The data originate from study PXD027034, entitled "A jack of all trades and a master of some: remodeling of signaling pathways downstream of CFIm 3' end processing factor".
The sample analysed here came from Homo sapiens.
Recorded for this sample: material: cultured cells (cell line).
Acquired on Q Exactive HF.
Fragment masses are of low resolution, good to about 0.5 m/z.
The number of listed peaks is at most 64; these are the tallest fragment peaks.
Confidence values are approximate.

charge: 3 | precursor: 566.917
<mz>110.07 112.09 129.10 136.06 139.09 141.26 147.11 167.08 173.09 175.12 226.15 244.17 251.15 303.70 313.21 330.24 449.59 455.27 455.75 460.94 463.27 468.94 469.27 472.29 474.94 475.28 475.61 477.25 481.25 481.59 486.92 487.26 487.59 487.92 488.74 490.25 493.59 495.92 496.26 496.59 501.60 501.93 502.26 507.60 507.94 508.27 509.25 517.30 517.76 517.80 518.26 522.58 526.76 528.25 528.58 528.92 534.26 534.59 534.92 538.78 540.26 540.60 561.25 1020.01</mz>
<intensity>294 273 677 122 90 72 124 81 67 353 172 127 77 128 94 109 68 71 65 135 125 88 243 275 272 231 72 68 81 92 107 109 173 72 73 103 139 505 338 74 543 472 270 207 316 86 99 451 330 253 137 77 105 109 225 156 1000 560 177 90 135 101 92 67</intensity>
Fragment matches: no assignments
Candidate peptides: no peptide assigned
Neutral mass: 1697.729 Da